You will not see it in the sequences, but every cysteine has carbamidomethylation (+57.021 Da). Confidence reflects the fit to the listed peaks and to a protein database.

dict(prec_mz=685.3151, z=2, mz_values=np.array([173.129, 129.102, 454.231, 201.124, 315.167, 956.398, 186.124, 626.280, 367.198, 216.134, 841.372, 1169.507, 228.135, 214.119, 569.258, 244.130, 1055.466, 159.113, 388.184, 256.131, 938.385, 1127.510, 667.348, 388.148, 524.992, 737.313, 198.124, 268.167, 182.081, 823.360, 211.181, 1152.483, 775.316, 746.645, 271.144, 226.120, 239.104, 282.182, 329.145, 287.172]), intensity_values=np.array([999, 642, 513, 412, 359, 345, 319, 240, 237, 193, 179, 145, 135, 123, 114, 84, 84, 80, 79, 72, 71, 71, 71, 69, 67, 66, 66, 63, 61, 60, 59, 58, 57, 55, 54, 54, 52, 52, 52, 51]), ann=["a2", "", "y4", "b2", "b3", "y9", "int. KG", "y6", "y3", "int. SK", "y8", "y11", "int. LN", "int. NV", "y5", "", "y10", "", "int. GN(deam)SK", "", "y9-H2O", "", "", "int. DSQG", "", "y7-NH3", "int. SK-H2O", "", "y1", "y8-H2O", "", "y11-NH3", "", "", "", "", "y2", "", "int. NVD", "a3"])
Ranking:
#1 SLNVDSQGN(deam)SKGY, probability 0.99
Mods: deamidation on N9
Precursor error: -0.1 ppm
Share of listed intensity explained: 77%
Source protein: Splicing factor U2AF 65 kDa subunit (uaf-1, P90978)
Residues: 321-333
Neutral mass: 1368.616 Da
Order taken from the database: S1-L2, S6-Q7

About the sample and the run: The sample is from Caenorhabditis elegans. Recorded for this sample: strain: syp-4::ha(ie29); gfp::cosa-1(meIs8); genotype: HA-tagged SYP-4, GFP-tagged COSA-1; material: meiotic nuclei from germline; time: young adult (48 hours after L1); medium: peptone-enriched nematode growth medium with E. coli OP50; treatment: bait: anti-HA antibody (SYP-4::HA); extract: anti-HA immunoprecipitation, in-gel digestion. enzyme=chymotrypsin.